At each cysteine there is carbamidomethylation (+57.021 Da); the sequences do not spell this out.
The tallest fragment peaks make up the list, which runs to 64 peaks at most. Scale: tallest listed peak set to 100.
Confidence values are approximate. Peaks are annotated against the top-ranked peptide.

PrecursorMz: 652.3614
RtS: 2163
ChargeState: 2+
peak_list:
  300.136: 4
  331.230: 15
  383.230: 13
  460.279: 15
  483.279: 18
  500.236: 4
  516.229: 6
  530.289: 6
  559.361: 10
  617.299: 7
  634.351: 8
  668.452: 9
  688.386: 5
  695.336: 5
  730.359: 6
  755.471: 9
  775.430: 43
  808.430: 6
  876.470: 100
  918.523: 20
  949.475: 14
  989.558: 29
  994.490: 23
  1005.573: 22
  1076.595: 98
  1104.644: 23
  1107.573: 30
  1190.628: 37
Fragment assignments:
y3: 331.230
y4: 460.279
y10-NH3++: 530.289
y6: 688.386
y7: 775.430
y8: 876.470
y9: 989.558
y10: 1076.595
y11: 1190.628
Peptide candidates:
1) INSLTSEVEALK (0.99)
Modified residues: none | Precursor error: +3.9 ppm | Share of listed intensity explained: 60% | Backbone bonds with an ion: 8 of 11 | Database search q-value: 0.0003 | Neutral mass: 1302.708 Da | Order taken from the database: E7-V8, A10-K12

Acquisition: The sample was sourced from Arabidopsis thaliana. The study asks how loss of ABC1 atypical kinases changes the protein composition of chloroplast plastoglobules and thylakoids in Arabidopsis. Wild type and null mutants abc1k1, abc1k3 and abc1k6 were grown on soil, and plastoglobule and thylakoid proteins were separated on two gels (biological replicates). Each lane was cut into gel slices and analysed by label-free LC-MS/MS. Sample conditions: strain: Col-0; time: 2.5 weeks growth; medium: soil, 16 hour photoperiod. Enzymatic digestion was performed using trypsin. Instrument = Q Exactive.